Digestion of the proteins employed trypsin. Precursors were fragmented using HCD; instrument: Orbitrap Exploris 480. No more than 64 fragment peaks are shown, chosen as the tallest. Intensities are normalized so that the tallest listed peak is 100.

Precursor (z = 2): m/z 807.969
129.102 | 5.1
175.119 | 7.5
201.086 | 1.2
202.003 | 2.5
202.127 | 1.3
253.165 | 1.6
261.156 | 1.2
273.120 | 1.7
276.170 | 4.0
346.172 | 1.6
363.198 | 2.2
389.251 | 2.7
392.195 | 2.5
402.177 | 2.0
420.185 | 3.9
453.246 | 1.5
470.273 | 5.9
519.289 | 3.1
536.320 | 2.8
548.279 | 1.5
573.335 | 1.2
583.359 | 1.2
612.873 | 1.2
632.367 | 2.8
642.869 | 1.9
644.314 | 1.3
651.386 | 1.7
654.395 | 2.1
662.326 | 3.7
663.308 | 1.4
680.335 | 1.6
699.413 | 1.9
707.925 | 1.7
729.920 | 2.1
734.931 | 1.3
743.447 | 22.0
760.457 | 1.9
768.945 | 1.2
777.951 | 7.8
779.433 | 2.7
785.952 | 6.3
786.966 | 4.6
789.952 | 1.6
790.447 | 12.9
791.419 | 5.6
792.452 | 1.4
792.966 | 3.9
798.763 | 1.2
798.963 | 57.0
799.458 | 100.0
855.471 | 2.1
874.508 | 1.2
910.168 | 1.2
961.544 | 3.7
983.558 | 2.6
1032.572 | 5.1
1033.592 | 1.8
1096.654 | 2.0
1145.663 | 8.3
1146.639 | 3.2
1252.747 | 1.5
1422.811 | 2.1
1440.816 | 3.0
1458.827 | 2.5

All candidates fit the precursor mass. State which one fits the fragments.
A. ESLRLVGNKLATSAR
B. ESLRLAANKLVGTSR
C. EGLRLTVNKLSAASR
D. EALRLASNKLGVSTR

Answer: D (EALRLASNKLGVSTR). Ion matches (b and y): 3 for A, 12 for B, 3 for C and 23 for D.

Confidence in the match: confident, 99%
Assignments: 175.119 -> y(1); 201.086 -> b(2); 273.120 -> int. ASN; 276.170 -> y(2); 346.172 -> y(3)-NH3; 363.198 -> y(3); 453.246 -> b(4)-NH3; 470.273 -> b(4); 519.289 -> y(5); 573.335 -> y(11)++; 583.359 -> b(5); 632.367 -> y(6); 642.869 -> y(12)-NH3++; 651.386 -> y(12)++; 654.395 -> b(6); 699.413 -> y(13)-NH3++; 707.925 -> y(13)++; 734.931 -> y(14)-NH3++; 743.447 -> y(14)++; 760.457 -> y(7); 798.963 -> precursor-H2O++; 799.458 -> precursor-NH3++; 855.471 -> b(8); 874.508 -> y(8); 961.544 -> y(9); 983.558 -> b(9); 1032.572 -> y(10); 1096.654 -> b(10); 1145.663 -> y(11); 1252.747 -> b(12); 1422.811 -> b(14)-H2O; 1440.816 -> b(14)